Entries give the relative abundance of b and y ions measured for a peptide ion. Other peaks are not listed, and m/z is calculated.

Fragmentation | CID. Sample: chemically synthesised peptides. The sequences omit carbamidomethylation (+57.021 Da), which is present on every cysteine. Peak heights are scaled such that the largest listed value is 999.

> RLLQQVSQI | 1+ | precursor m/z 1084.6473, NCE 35
BEGIN PEAKS
383.277 | 60 <b3>
511.335 | 350 <b4>
574.320 | 40 <y5>
639.394 | 240 <b5>
702.378 | 30 <y6>
738.462 | 180 <b6>
815.462 | 30 <y7>
825.494 | 539 <b7>
928.546 | 30 <y8>
953.553 | 999 <b8>
END PEAKS

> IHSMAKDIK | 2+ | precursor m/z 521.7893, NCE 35
BEGIN PEAKS
251.150 | 363 <b2>
252.163 | 23 <y4++>
260.197 | 636 <y2>
338.182 | 68 <b3>
375.224 | 45 <y3>
392.195 | 45 <b7++>
396.718 | 45 <y7++>
448.737 | 68 <b8++>
465.247 | 295 <y8++>
469.223 | 23 <b4>
503.319 | 409 <y4>
540.260 | 45 <b5>
574.356 | 45 <y5>
668.355 | 45 <b6>
705.396 | 91 <y6>
783.382 | 999 <b7>
792.428 | 818 <y7>
896.466 | 182 <b8>
END PEAKS

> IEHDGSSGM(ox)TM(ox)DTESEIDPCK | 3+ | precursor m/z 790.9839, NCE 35
BEGIN PEAKS
276.624 | 20 <b5++>
307.143 | 60 <y2>
380.193 | 20 <b3>
404.196 | 799 <y3>
424.695 | 10 <y7++>
489.216 | 20 <y8++>
495.220 | 30 <b4>
516.209 | 30 <b10++>
519.223 | 400 <y4>
539.740 | 30 <y9++>
552.241 | 30 <b5>
589.726 | 40 <b11++>
597.253 | 20 <y10++>
632.307 | 250 <y5>
639.273 | 90 <b6>
647.240 | 160 <b12++>
670.771 | 70 <y11++>
697.764 | 200 <b13++>
721.295 | 180 <y12++>
726.305 | 100 <b7>
761.350 | 200 <y6>
762.285 | 360 <b14++>
783.327 | 40 <b8>
805.801 | 40 <b15++>
823.323 | 20 <y14++>
848.382 | 609 <y7>
866.839 | 30 <y15++>
870.322 | 200 <b16++>
910.355 | 30 <y16++>
926.864 | 230 <b17++>
930.362 | 140 <b9>
938.866 | 40 <y17++>
977.424 | 230 <y8>
984.378 | 999 <b18++>
996.379 | 30 <y18++>
1031.410 | 30 <b10>
1032.904 | 40 <b19++>
1064.909 | 30 <y19++>
1078.472 | 150 <y9>
1112.919 | 80 <b20++>
1178.445 | 30 <b11>
1193.499 | 190 <y10>
1293.472 | 30 <b12>
1340.534 | 40 <y11>
1394.520 | 20 <b13>
1441.582 | 20 <y12>
1523.562 | 20 <b14>
END PEAKS

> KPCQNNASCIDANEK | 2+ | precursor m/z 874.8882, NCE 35
BEGIN PEAKS
276.155 | 51 <y2>
390.198 | 205 <y3>
461.235 | 845 <y4>
514.244 | 77 <b4>
576.262 | 897 <y5>
644.774 | 77 <b11++>
682.299 | 230 <y12++>
689.346 | 333 <y6>
737.314 | 205 <b13++>
742.330 | 179 <b6>
762.314 | 51 <y13++>
810.841 | 692 <y14++>
813.367 | 384 <b7>
849.377 | 282 <y7>
936.409 | 461 <y8>
1007.446 | 26 <y9>
1060.430 | 205 <b9>
1121.489 | 154 <y10>
1173.514 | 717 <b10>
1235.532 | 154 <y11>
1288.541 | 999 <b11>
1359.578 | 307 <b12>
1363.591 | 205 <y12>
1473.621 | 230 <b13>
1523.621 | 205 <y13>
1602.664 | 77 <b14>
END PEAKS

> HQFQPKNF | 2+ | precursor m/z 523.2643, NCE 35
BEGIN PEAKS
166.086 | 30 <y1>
253.142 | 50 <y4++>
266.125 | 130 <b2>
280.129 | 100 <y2>
383.703 | 110 <b6++>
390.706 | 40 <y6++>
408.224 | 70 <y3>
413.193 | 70 <b3>
440.725 | 470 <b7++>
454.735 | 200 <y7++>
505.277 | 999 <y4>
541.252 | 539 <b4>
633.336 | 30 <y5>
638.305 | 40 <b5>
766.399 | 310 <b6>
780.404 | 200 <y6>
880.442 | 30 <b7>
908.462 | 110 <y7>
END PEAKS

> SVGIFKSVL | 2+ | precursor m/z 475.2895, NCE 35
BEGIN PEAKS
187.108 | 280 <b2>
231.170 | 10 <y2>
244.129 | 70 <b3>
357.213 | 240 <b4>
382.239 | 30 <y7++>
409.742 | 80 <b8++>
431.773 | 20 <y8++>
446.297 | 60 <y4>
504.282 | 30 <b5>
593.366 | 500 <y5>
632.377 | 40 <b6>
706.450 | 40 <y6>
719.409 | 30 <b7>
763.471 | 999 <y7>
818.477 | 360 <b8>
END PEAKS

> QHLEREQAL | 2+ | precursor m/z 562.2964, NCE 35
BEGIN PEAKS
496.749 | 999 <b8++>
616.341 | 400 <y5>
745.384 | 400 <y6>
858.468 | 599 <y7>
END PEAKS

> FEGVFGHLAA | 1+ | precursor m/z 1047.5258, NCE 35
BEGIN PEAKS
411.235 | 30 <y4>
468.257 | 50 <y5>
615.325 | 60 <y6>
714.393 | 20 <y7>
771.415 | 140 <y8>
774.357 | 360 <b7>
887.441 | 999 <b8>
900.457 | 20 <y9>
958.478 | 799 <b9>
END PEAKS

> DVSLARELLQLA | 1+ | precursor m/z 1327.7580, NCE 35
BEGIN PEAKS
642.357 | 30 <b6>
771.400 | 30 <b7>
842.509 | 20 <y7>
884.484 | 20 <b8>
913.547 | 30 <y8>
997.568 | 30 <b9>
1026.631 | 30 <y9>
1113.663 | 40 <y10>
1125.626 | 90 <b10>
1212.731 | 999 <y11>
1238.710 | 130 <b11>
END PEAKS

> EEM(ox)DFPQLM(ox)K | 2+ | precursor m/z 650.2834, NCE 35
BEGIN PEAKS
294.148 | 40 <y2>
407.232 | 70 <y3>
521.155 | 70 <b4>
535.291 | 40 <y4>
632.344 | 999 <y5>
668.223 | 40 <b5>
779.412 | 90 <y6>
894.439 | 60 <y7>
1006.419 | 20 <b8>
1041.474 | 20 <y8>
1153.454 | 10 <b9>
1170.517 | 10 <y9>
END PEAKS

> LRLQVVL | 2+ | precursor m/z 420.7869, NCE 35
BEGIN PEAKS
132.102 | 130 <y1>
231.170 | 120 <y2>
270.192 | 20 <b2>
305.705 | 40 <b5++>
330.239 | 30 <y3>
355.240 | 999 <b6++>
364.245 | 10 <y6++>
511.335 | 50 <b4>
571.381 | 30 <y5>
610.404 | 270 <b5>
709.472 | 589 <b6>
END PEAKS